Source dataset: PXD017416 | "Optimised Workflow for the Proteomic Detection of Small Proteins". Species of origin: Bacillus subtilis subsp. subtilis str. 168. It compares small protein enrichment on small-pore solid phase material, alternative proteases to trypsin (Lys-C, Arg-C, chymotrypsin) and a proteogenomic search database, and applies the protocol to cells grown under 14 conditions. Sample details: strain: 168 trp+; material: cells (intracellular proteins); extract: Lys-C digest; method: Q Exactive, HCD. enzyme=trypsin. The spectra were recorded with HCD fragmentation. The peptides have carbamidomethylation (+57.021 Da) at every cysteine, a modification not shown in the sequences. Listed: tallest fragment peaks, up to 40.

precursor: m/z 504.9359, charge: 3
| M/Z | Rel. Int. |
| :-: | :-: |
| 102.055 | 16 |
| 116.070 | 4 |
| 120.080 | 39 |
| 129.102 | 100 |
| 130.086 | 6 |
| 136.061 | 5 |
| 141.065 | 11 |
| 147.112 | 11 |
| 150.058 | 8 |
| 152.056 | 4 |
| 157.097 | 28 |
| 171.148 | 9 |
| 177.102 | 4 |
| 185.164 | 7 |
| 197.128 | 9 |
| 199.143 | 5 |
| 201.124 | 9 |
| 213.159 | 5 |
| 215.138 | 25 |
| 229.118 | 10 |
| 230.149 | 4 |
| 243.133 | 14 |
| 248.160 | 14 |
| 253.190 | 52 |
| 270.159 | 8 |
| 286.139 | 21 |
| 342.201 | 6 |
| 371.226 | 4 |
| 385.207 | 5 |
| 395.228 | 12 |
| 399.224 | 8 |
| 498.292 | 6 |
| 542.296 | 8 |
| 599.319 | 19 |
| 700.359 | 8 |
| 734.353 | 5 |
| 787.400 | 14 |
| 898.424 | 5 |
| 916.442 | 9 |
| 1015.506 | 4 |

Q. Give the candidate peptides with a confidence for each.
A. GVEIVVESTGFFTK (confidence 99%)

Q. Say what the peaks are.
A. 102.055 E immonium, 116.070 y2-NH3²⁺, 120.080 F immonium, 129.102 a2, 130.086 y1-NH3, 147.112 y1, 157.097 b2, 171.148 int VV-CO, 185.164 int IV-CO, 199.143 int VV, 201.124 int VE-CO, 213.159 int IV, 215.138 int EI-CO, 229.118 int VE, 230.149 y2-H2O, 243.133 int EI, 248.160 y2, 286.139 b3, 342.201 int VEI, 371.226 a4, 395.228 y3, 399.224 b4, 498.292 b5, 542.296 y4, 599.319 y5, 700.359 y6, 787.400 y7, 898.424 y8-H2O, 916.442 y8, 1015.506 y9

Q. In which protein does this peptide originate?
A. Glyceraldehyde-3-phosphate dehydrogenase 1 (gapA, P09124), residues 89 to 102.

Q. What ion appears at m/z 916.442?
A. Peak m/z 916.442 -> y8: the last 8 residues (ESTGFFTK), charge 1+.